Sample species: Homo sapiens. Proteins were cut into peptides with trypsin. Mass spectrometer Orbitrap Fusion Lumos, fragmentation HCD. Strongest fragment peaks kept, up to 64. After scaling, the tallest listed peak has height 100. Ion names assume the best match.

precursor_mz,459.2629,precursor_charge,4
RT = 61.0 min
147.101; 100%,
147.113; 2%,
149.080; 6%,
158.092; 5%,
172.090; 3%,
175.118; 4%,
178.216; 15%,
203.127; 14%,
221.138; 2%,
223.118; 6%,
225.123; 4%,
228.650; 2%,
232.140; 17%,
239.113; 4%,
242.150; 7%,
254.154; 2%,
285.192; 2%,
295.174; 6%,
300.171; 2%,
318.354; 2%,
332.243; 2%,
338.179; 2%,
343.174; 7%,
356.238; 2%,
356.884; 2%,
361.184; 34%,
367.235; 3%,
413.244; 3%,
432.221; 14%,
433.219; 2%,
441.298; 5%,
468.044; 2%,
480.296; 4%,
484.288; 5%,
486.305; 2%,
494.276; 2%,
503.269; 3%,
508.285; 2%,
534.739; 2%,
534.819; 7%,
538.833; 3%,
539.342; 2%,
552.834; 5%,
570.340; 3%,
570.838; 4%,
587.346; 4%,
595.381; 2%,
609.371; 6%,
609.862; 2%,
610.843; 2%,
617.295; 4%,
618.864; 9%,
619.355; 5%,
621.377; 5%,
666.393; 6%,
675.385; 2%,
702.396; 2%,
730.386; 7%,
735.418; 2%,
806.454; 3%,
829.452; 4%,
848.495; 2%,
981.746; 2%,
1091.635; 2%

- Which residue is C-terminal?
  That is arginine (R).

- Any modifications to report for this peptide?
  Yes, a diglycine remnant of ubiquitin on K3.

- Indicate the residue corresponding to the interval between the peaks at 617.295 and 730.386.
  Spacing 113.091 -> leucine or isoleucine (L/I), residue mass 113.084.

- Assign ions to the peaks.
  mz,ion
175.118,y1 +R
232.140,y2 +G
361.184,y3 +E
432.221,y4 +A
617.295,y6 +NA
730.386,y7 +L
829.452,y8 +V
242.150,b2 +LQ
484.288,b3 +K[GG]
552.834,b9²⁺
609.371,b10²⁺ +L
666.393,b11²⁺ +N
158.092,y1-NH3
343.174,y3-H2O
172.090,y3-H2O²⁺
225.123,b2-NH3

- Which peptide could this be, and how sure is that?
    LQK[GG]LGITHVLNAAEGR	firm, 99%

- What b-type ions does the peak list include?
  b2, b3, b9, b10 and b11.

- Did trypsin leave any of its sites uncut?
  It has none.